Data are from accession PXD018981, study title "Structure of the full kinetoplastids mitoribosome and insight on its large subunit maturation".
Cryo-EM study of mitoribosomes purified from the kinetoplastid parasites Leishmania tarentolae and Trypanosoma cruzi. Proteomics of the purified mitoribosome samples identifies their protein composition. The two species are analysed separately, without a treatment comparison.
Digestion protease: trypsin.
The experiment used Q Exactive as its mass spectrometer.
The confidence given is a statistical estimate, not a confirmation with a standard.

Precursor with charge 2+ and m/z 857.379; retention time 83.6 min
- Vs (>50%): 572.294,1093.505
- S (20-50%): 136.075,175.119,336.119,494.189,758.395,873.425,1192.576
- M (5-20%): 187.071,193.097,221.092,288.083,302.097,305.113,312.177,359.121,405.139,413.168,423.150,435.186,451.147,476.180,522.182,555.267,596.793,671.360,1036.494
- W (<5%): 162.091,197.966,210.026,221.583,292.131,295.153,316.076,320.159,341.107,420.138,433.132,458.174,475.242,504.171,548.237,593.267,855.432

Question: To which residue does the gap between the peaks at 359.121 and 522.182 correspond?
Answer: Gap of 163.061 observed, consistent with residue mass 163.063 for tyrosine (Y).

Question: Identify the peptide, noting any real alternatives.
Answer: ADDGYVGYDSVPYHR [0.99]

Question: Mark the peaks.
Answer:
- 136.075: imm Y
- 175.119: y1+
- 187.071: b2+
- 193.097: int. GY-CO
- 221.092: int. GY
- 288.083: int. DDG
- 295.153: y2-NH3+
- 302.097: b3+
- 312.177: y2+
- 320.159: int. GYV
- 336.119: int. DGY
- 341.107: b4-H2O+
- 359.121: b4+
- 423.150: int. GYDS
- 435.186: int. DGYV
- 451.147: int. DDGY
- 475.242: y3+
- 494.189: a5+
- 504.171: b5-H2O+
- 522.182: b5+
- 555.267: y4-NH3+
- 572.294: y4+
- 596.793: y10++
- 671.360: y5+
- 758.395: y6+
- 873.425: y7+
- 1036.494: y8+
- 1093.505: y9+
- 1192.576: y10+

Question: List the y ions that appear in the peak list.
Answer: y1, y2, y3, y4, y5, y6, y7, y8, y9 and y10.

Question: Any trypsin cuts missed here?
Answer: The peptide contains none.

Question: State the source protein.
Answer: Uncharacterized protein (C3747_22g93, A0A2V2XD18, Trypanosoma cruzi), residues 131 to 145; the same sequence is also encoded elsewhere (other genes: 2).

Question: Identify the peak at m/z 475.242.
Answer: At m/z 475.242: y3+, corresponding to the last 3 residues (YHR), charge 1+.